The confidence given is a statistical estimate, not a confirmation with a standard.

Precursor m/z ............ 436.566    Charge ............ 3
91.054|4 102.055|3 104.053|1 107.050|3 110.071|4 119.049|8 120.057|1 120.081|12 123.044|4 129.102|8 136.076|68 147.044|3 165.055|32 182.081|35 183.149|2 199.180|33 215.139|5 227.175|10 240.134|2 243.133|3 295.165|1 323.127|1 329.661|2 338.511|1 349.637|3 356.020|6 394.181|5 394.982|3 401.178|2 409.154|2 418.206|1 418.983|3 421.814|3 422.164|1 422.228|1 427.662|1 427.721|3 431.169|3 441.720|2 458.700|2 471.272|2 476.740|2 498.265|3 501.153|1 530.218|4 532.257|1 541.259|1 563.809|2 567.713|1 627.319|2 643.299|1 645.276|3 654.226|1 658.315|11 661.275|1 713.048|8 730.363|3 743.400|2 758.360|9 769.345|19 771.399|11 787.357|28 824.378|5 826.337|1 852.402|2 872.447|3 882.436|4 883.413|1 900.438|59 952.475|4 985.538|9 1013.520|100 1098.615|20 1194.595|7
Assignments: 182.081 -> y1, 295.165 -> y2, 824.378 -> y6, 952.475 -> y7, 476.740 -> y7++, 541.259 -> y8++, 1194.595 -> y9, 227.175 -> b2, 1013.520 -> b8, 563.809 -> b9++, 532.257 -> y8-H2O++, 498.265 -> b8-H2O++, 199.180 -> a2, 215.139 -> internal LE-CO, 243.133 -> internal LE, 401.178 -> internal RED, 530.218 -> internal ERED, 102.055 -> immonium E, 136.076 -> immonium Y
What it could be:
1. LLEKEREDLY	0.99
Mods: none
Matched intensity: 47%
Bonds covered: 6 of 9
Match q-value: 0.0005
Protein match: Early endosome antigen 1 (EEA1, Q15075)
Position in protein: 541-550
Organism: Homo sapiens
Observed mass: 1306.676 Da
Order not fixed by the main ion series: E5-D8

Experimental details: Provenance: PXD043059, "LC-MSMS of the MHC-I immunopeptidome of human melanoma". The sample material stems from Homo sapiens. Recorded for this sample: extract: MHC class I immunoprecipitated peptides. The workflow contained no protease digestion step. These spectra were measured on orbitrap.